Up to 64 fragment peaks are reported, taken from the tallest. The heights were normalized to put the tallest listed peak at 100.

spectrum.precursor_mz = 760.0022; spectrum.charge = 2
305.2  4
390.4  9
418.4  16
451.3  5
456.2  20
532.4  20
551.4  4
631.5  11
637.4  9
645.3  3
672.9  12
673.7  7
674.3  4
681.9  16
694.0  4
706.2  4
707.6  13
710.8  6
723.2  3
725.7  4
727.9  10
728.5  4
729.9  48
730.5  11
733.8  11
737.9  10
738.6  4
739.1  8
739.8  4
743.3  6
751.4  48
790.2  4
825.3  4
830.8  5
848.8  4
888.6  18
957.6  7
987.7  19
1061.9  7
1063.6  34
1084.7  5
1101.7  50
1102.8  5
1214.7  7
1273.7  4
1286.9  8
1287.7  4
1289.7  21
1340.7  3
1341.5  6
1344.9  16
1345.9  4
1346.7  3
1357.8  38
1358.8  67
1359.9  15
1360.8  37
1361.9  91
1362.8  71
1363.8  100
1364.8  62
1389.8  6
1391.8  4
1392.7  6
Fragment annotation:
  456.2 y4+
  888.6 y5+
  987.7 y6+
  1101.7 y7+
  551.4 y7++
  418.4 b1+
  532.4 b2+
  631.5 b3+
  1063.6 b4+
  1273.7 b6+
  637.4 b6++
  1344.9 b7+
  672.9 b7++
  1084.7 y7-NH3+
  390.4 a1+
  751.4 prec-H2O++
  1102.8 y7+ M+1
  1345.9 b7+ M+1
Hits:
1) (+304.21)-LNVK(+304.21)PLAR, probability 99%
Modifications: a TMTpro tag on the N-terminus and a TMTpro tag on K4
Taxon: Mus musculus
Observed mass: 1517.990 Da
Order not fixed by the main ion series: P5-L6

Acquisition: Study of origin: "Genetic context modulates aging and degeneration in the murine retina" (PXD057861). This one is from Mus musculus. Experimental condition: material: retina; mixed conditions: nine mouse strains at 4, 12 and 18 months, both sexes, plus pooled carrier channel. The digestion used trypsin. Instrument and fragmentation method: Orbitrap Eclipse, CID. MS2 resolution: low (0.5 m/z tolerance).